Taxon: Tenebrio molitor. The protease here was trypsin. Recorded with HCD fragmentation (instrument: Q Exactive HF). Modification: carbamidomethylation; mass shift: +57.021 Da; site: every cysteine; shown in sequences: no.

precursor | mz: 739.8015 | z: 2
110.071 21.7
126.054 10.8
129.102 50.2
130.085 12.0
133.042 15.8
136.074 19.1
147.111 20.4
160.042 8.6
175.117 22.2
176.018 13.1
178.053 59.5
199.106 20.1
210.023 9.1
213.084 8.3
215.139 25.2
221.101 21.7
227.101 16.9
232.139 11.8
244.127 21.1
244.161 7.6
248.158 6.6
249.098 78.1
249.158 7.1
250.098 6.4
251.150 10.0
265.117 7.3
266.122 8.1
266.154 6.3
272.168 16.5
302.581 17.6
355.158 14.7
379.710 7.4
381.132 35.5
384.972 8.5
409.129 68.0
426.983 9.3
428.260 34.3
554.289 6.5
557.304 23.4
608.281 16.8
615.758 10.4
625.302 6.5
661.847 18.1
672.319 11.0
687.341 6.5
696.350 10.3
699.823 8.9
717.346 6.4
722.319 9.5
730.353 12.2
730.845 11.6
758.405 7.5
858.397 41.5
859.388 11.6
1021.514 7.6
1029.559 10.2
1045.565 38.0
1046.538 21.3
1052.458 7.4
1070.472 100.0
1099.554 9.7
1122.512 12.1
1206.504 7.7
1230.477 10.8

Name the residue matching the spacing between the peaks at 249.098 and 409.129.
With a residue mass of 160.031, cysteine (C) with carbamidomethylation matches the gap of 160.031.

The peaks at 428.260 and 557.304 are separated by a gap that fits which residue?
Between the peaks lies a gap of 129.044, matching glutamate (E), for which the residue mass is 129.043.

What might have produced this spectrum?
(-17.03)-QHCPDGEDEPVGR (0.99)

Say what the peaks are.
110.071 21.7 imm H
126.054 10.8 none
129.102 50.2 none
130.085 12.0 none
133.042 15.8 imm C(cam)
136.074 19.1 none
147.111 20.4 none
160.042 8.6 none
175.117 22.2 y1
176.018 13.1 none
178.053 59.5 none
199.106 20.1 internal EP-CO
210.023 9.1 none
213.084 8.3 internal PD
215.139 25.2 none
221.101 21.7 a2
227.101 16.9 internal EP
232.139 11.8 y2
244.127 21.1 none
244.161 7.6 none
248.158 6.6 none
249.098 78.1 b2
249.158 7.1 none
250.098 6.4 none
251.150 10.0 none
265.117 7.3 none
266.122 8.1 none
266.154 6.3 none
272.168 16.5 none
302.581 17.6 none
355.158 14.7 none
379.710 7.4 none
381.132 35.5 a3
384.972 8.5 none
409.129 68.0 b3
426.983 9.3 none
428.260 34.3 y4
554.289 6.5 none
557.304 23.4 y5
608.281 16.8 none
615.758 10.4 y11++
625.302 6.5 none
661.847 18.1 none
672.319 11.0 y6
687.341 6.5 none
696.350 10.3 none
699.823 8.9 none
717.346 6.4 none
722.319 9.5 none
730.353 12.2 none
730.845 11.6 none
758.405 7.5 none
858.397 41.5 y8
859.388 11.6 none
1021.514 7.6 none
1029.559 10.2 none
1045.565 38.0 none
1046.538 21.3 none
1052.458 7.4 y10-H2O
1070.472 100.0 y10
1099.554 9.7 none
1122.512 12.1 none
1206.504 7.7 none
1230.477 10.8 none

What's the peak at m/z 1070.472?
m/z: 1070.472 | Ion: y10 | Description: the last 10 residues (PDGEDEPVGR), charge 1+